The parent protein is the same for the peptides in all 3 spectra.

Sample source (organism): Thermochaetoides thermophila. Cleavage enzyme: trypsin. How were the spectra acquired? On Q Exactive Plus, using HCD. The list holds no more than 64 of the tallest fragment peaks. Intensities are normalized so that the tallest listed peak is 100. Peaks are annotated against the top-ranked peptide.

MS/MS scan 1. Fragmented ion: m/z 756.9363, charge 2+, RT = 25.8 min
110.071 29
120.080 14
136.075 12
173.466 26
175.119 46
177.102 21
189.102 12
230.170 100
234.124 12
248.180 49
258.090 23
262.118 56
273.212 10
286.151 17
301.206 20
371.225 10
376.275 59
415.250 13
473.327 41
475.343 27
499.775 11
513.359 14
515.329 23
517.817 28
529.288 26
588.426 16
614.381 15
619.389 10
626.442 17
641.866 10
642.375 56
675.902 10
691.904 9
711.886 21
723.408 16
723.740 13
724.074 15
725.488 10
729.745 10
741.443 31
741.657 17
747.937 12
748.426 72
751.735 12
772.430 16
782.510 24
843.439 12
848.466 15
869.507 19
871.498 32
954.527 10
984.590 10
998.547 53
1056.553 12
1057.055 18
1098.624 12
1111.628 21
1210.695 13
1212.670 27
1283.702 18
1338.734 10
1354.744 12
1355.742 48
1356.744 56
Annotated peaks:
mz,ion
175.119,y1 +R
515.329,y4 +IVQ
772.430,y6 +QE
871.498,y7 +V
984.590,y8 +I
1098.624,y9 +N
1212.670,y10 +N
301.206,b1 +[TMT6plex]-A
415.250,b2 +N
529.288,b3 +N
642.375,b4 +I
741.443,b5 +V
869.507,b6 +Q
998.547,b7 +E
1111.628,b8 +I
1210.695,b9 +V
286.151,y2-17
273.212,a1
614.381,a4
747.937,precursor-18(2+)
748.426,precursor-17(2+)
230.170,whole tag
Putative IDs:
1) [TMT6plex]-ANNIVQEIVQR | 0.99

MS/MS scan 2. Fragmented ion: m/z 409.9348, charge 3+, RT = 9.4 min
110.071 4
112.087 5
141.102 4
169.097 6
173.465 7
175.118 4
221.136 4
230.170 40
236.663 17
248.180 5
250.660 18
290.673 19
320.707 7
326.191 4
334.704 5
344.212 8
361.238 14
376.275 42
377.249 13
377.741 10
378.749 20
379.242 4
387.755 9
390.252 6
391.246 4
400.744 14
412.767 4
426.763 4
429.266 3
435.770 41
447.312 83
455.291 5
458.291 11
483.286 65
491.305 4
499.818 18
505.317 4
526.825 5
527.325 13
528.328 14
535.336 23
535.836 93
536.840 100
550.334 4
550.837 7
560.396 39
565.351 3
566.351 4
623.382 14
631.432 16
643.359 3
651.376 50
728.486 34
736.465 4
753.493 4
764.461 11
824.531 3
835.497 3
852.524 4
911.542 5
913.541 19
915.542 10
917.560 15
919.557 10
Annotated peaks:
mz,ion
376.275,y1 +K[TMT6plex]
447.312,y2 +A
560.396,y3 +L
631.432,y4 +A
728.486,y5 +P
344.212,b1 +[TMT6plex]-N
250.660,b2(2+) +R
334.704,b4(2+) +PA
391.246,b5(2+) +L
852.524,b6 +A
426.763,b6(2+)
483.286,b2-17
290.673,b3-17(2+)
651.376,b4-17
326.191,b4-17(2+)
764.461,b5-17
835.497,b6-17
824.531,a6
112.087,immonium R-17
230.170,whole tag
Putative IDs:
1) [TMT6plex]-NRPALAK[TMT6plex] | 0.99

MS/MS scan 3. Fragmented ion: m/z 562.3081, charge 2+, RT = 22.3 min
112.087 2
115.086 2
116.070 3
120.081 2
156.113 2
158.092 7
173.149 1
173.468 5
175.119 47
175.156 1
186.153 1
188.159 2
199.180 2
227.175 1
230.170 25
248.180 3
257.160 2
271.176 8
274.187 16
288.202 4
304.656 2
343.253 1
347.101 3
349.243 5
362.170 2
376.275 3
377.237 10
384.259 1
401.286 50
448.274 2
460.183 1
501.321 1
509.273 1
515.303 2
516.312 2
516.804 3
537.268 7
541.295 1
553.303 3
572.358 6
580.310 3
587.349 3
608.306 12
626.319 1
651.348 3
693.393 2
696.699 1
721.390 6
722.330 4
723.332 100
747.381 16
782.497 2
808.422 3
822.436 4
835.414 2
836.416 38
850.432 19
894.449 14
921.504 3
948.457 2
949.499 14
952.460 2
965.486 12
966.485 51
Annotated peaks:
mz,ion
175.119,y1 +R
288.202,y2 +I
401.286,y3 +I
516.312,y4 +D
587.349,y5 +A
747.381,y6 +C[Carbamidomethyl]
377.237,b1 +[TMT6plex]-F
537.268,b2 +C[Carbamidomethyl]
608.306,b3 +A
723.332,b4 +D
836.416,b5 +I
949.499,b6 +I
158.092,y1-17
271.176,y2-17
384.259,y3-17
349.243,a1
509.273,a2
580.310,a3
808.422,a5
921.504,a6
553.303,precursor-18(2+)
199.180,int II-28
227.175,int II
347.101,int C[Carbamidomethyl]AD
460.183,int C[Carbamidomethyl]ADI
112.087,immonium R-17
120.081,immonium F
230.170,whole tag
Putative IDs:
1) [TMT6plex]-FC[Carbamidomethyl]ADIIR | 0.99

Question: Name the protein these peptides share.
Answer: adenosine deaminase (CTHT_0041000, G0SA49, Chaetomium thermophilum).

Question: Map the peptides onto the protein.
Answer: ANNIVQEIVQR (102-112), NRPALAK (221-227), FCADIIR (601-607).

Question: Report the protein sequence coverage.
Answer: 25 of 619 amino acid residues (4%).